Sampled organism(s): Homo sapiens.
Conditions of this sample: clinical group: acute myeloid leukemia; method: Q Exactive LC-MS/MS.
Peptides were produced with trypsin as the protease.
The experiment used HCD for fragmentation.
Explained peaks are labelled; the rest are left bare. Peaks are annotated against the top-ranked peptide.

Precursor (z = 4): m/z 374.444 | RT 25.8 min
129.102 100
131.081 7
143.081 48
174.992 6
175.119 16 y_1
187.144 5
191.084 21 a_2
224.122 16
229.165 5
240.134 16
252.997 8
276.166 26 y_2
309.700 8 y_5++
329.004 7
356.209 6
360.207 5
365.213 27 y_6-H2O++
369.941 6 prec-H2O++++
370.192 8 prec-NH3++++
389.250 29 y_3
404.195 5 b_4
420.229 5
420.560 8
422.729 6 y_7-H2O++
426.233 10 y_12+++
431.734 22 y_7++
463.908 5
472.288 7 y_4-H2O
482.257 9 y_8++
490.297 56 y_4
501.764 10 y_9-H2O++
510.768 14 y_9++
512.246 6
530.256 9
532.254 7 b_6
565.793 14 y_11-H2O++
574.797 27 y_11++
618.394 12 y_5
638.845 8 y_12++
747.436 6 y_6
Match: SMKGAGTDEKTLTR (confidence 99%)
Modifications: none
Chemical formula: C60H107N19O23S
Calculated mass: 1493.7508 Da
Share of listed intensity explained: 57%
Backbone bonds with an ion: 12 of 13
Organism: Homo sapiens
Precursor neutral mass: 1493.747 Da
Stretches of unproven order: S1-M2